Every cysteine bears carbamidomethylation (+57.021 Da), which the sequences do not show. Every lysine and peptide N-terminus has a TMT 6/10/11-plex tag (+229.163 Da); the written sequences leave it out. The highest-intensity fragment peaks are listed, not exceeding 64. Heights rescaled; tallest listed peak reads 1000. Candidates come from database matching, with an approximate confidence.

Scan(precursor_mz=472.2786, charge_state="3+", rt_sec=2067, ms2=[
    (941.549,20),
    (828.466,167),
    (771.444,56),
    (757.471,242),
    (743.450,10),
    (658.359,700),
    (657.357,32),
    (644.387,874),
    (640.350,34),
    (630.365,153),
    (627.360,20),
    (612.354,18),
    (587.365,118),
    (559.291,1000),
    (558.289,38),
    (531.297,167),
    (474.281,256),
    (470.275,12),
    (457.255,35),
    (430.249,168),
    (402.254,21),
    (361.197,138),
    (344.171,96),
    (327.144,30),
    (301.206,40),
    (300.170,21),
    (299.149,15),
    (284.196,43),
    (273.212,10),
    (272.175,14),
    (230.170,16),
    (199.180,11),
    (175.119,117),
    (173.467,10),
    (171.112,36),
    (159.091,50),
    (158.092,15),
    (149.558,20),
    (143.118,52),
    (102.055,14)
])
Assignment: AEEVLGLLWR
Est. probability: 0.99
Backbone bonds with an ion: 9 of 9; Organism: Chaetomium thermophilum; Order taken from the database: none
Annotated peaks: immonium E = 102.055 | int(LG-CO) = 143.118 | y1-NH3 = 158.092 | immonium W = 159.091 | int(LG) = 171.112 | y1 = 175.119 | intact tag = 230.170 | int(LW-CO) = 272.175 | a1 = 273.212 | int(LGL) = 284.196 | int(LW) = 300.170 | b1 = 301.206 | y2-NH3 = 344.171 | y2 = 361.197 | a2 = 402.254 | b2 = 430.249 | y3-NH3 = 457.255 | int(GLLW) = 470.275 | y3 = 474.281 | a3 = 531.297 | b3 = 559.291 | y4 = 587.365 | y5-NH3 = 627.360 | a4 = 630.365 | b4-H2O = 640.350 | y5 = 644.387 | b4 = 658.359 | a5 = 743.450 | y6 = 757.471 | b5 = 771.444 | b6 = 828.466 | b7 = 941.549

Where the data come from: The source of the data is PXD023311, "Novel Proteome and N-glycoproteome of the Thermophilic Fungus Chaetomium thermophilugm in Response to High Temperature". The sample is from Thermochaetoides thermophila. Digestion enzyme: trypsin. Recorded with HCD fragmentation (instrument: Q Exactive Plus).